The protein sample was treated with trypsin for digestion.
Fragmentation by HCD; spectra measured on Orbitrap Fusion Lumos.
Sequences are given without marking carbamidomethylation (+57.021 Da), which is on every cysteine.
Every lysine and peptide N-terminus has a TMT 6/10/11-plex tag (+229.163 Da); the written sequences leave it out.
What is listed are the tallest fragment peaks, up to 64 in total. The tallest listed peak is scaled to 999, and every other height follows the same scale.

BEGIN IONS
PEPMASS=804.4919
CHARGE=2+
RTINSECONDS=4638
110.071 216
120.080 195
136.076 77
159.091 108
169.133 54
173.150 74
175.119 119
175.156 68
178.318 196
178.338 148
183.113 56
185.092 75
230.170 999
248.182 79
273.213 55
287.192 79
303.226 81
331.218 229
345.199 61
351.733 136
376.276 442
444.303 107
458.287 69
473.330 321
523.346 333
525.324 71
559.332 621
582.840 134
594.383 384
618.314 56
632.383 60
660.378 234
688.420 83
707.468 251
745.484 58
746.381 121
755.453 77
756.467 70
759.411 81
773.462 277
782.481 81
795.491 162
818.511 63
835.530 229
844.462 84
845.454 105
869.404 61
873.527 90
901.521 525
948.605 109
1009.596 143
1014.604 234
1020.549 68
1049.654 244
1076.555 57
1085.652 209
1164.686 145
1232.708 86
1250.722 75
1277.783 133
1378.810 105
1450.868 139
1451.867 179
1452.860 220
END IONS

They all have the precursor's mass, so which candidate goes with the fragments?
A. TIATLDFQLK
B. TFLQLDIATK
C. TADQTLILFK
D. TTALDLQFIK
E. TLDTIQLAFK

Option E, TLDTIQLAFK. Matched b and y ions per candidate: 7 for A, 4 for B, 7 for C, 4 for D and 19 for E.

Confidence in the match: almost certain
Fragment ions: Imm-F (120.080) | whole tag (230.170) | a1 (303.226) | b1 (331.218) | y1 (376.276) | b2 (444.303) | y2 (523.346) | b3 (559.332) | y8++ (582.840) | y3 (594.383) | a4 (632.383) | b4 (660.378) | y4 (707.468) | b5-H2O (755.453) | b5 (773.462) | precursor-H2O++ (795.491) | y5 (835.530) | a6 (873.527) | b6 (901.521) | y6 (948.605) | b7 (1014.604) | y7 (1049.654) | b8 (1085.652) | y8 (1164.686) | b9 (1232.708) | y9 (1277.783)